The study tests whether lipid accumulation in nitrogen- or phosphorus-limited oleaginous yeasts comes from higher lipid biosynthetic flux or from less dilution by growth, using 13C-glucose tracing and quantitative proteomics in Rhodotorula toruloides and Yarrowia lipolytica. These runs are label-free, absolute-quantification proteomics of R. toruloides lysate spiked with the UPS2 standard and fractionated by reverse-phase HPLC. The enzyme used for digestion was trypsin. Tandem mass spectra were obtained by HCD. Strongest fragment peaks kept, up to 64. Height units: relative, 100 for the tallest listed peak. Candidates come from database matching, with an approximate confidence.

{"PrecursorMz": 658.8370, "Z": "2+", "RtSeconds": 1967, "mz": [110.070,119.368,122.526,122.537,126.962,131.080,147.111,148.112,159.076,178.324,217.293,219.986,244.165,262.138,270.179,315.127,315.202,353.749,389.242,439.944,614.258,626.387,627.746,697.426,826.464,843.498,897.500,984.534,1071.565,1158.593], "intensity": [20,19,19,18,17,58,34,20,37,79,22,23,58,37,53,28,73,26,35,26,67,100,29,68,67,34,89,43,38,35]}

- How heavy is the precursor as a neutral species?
  Take the m/z, subtract 1.00728, multiply what remains by 2, and you get 1315.659 Da.

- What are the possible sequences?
  SASSSAEAPTLPAK - confident, 99%

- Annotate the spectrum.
  131.080 → a2
147.111 → y1
159.076 → b2
315.127 → b4-H2O
315.202 → y3
626.387 → y6
697.426 → y7
826.464 → y8
897.500 → y9
984.534 → y10
1071.565 → y11
1158.593 → y12

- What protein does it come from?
  FGENESH: predicted gene_6.421 protein (FGENESH: predicted gene_6.421, A0A0K3CFA6, Rhodotorula toruloides), residues 707 to 720; the same sequence is also encoded elsewhere (other genes: 1).

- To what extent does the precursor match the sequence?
  m/z calculated: 658.8383. Resulting error: -1.9 ppm.

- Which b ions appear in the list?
  b2.